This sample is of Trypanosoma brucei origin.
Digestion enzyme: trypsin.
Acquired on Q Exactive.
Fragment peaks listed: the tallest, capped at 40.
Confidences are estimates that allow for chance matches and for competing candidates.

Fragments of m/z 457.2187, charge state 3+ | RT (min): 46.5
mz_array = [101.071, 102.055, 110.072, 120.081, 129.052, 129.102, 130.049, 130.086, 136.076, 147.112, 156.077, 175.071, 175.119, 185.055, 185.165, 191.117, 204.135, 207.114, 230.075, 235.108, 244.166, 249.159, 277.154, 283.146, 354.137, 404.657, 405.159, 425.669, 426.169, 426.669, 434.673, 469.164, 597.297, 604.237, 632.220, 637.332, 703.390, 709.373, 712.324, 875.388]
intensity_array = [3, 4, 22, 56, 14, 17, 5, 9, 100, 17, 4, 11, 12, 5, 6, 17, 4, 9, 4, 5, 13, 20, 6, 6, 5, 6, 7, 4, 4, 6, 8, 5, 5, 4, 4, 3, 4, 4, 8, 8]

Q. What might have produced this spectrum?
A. LYAFYDSEHPK
Match confidence: 0.99

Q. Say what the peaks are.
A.
- 136.076: Imm-Y
- 120.081: Imm-F
- 110.072: Imm-H
- 249.159: a2
- 129.102: y1-H2O
- 191.117: y3++
- 147.112: y1
- 244.166: y2
- 207.114: internal YA-CO
- 130.086: y1-NH3
- 875.388: y7
- 712.324: y6
- 277.154: b2
- 469.164: internal DSEH
- 597.297: y5
- 235.108: internal YA
- 354.137: internal SEH
- 102.055: Imm-E

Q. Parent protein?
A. Heat shock protein, putative (Tb10.389.0880, Q388X2), residues 458 to 468.

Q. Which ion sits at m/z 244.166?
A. You are looking at y2 at m/z 244.166, which corresponds to the last 2 residues (PK), charge 1+.

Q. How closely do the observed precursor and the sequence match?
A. The mass error is -0.5 ppm, as the calculated m/z is 457.2189.